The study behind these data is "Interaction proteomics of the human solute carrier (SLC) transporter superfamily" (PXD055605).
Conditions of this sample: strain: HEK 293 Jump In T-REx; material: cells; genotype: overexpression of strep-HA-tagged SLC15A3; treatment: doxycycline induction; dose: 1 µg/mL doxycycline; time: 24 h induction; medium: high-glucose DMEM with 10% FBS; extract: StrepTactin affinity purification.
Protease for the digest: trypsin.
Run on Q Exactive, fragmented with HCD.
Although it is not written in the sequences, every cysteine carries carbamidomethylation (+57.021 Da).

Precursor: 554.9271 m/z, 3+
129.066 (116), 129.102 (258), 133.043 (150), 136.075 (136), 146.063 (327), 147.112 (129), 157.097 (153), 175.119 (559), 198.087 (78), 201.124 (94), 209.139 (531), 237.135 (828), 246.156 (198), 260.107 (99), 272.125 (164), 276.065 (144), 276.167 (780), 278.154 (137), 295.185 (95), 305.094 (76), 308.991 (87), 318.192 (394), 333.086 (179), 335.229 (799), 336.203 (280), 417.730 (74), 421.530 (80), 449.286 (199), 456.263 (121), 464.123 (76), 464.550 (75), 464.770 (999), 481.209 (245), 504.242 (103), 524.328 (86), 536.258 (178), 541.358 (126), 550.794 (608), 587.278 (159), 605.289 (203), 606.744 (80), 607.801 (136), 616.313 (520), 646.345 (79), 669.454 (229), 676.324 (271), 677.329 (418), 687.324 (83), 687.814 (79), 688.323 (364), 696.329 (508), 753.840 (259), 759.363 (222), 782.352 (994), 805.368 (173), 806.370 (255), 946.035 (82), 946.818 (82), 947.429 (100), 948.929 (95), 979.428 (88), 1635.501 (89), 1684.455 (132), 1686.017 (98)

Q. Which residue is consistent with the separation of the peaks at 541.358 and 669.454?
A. A residue mass of 128.095, that of lysine (K), matches the observed gap of 128.096.

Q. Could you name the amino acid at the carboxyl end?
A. Arginine (R).

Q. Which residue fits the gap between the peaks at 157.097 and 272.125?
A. The match is aspartate (D): gap 115.028, residue mass 115.027.

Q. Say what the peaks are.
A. 175.119 = y1 +R, 541.358 = y4 +PLR, 669.454 = y5 +K, 335.229 = y5^2, 464.770 = y8^2 +SGD, 550.794 = y10^2 +GD, 616.313 = y11^2 +M, 696.329 = y12^2 +C, 753.840 = y13^2 +D, 782.352 = y14^2 +G, 157.097 = b2 +VG, 272.125 = b3 +D, 524.328 = y4-17, 607.801 = y11-17^2, 687.324 = y12-18^2, 687.814 = y12-17^2, 129.102 = a2, 276.065 = int DC, 333.086 = int GDC, 464.123 = int GDCM, 133.043 = immonium C(cam)

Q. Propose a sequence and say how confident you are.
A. VGDCMGDSGDKPLRR - 0.99

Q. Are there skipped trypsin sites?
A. The number of missed sites is 1: after R14.

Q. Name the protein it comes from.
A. Sodium-dependent phosphate transporter 1 (SLC20A1, Q8WUM9), residues 400 to 414.

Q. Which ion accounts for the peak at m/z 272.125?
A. At m/z 272.125: b3, corresponding to the first 3 residues (VGD), charge 1+.